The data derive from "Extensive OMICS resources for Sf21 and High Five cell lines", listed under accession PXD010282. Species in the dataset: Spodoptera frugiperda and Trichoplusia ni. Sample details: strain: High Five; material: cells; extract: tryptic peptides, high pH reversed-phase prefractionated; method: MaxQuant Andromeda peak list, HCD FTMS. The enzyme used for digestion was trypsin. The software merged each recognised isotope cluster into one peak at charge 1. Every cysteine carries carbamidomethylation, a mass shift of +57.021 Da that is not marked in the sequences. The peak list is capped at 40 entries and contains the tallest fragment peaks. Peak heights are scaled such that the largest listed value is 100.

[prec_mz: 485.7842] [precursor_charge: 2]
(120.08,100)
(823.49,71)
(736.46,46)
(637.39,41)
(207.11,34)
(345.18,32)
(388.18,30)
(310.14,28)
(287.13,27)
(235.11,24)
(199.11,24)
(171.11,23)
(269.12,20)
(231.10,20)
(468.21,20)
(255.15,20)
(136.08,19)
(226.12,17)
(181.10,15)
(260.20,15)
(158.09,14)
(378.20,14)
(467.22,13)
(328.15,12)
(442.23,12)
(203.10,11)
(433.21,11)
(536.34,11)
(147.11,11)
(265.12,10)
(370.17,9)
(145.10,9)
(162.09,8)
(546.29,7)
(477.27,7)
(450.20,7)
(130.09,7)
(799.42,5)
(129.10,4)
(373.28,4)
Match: FSVTYLLK
How sure: confident, 99%
Runners-up: none found
Chemical formula: C48H75N9O12 | Monoisotopic mass: 969.5535 Da | Precursor mass error: +0.3 ppm | Share of listed intensity explained: 51% | Bond coverage: 7 of 7 | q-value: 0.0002 | Neutral mass: 969.554 Da | Order taken from the database: none
Annotation: 147.11 = y1; 260.20 = y2; 373.28 = y3; 536.34 = y4; 637.39 = y5; 736.46 = y6; 823.49 = y7; 235.11 = b2; 129.10 = y1-H2O; 130.09 = y1-NH3; 207.11 = a2; 477.27 = prec-NH3(2+); 265.12 = internal TY; 378.20 = internal TYL; 120.08 = immonium F; 136.08 = immonium Y